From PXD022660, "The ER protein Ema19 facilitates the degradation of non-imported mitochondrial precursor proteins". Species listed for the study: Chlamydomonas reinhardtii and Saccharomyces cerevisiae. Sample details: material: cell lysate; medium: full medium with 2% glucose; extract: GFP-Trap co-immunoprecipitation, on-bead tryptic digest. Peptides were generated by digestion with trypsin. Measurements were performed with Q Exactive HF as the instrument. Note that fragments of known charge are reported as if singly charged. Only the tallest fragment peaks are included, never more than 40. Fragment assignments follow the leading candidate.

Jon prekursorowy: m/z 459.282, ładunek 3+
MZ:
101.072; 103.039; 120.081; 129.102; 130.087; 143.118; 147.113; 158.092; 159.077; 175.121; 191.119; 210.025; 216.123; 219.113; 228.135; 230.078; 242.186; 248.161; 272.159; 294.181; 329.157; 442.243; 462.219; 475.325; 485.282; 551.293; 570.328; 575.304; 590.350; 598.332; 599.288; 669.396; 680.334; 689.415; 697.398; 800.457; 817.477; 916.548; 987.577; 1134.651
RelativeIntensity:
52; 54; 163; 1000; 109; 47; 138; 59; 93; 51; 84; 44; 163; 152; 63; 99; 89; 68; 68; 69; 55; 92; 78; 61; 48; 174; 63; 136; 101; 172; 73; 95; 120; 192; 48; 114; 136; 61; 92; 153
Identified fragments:
129.10  y1-H2O
689.42  y6
120.08  immonium F
1134.65  y10
147.11  y1
817.48  y7
800.46  y7-NH3
130.09  y1-NH3
590.35  y5
987.58  y9
242.19  b2
248.16  y2
475.33  y4
916.55  y8
101.07  immonium Q
Possible peptides: {"LKFAVQVDKVTK": "secure, 99%"}
Calculated monoisotopic mass: 1374.8235 Da
Share of listed intensity explained: 53%
Bond coverage: 9 of 11
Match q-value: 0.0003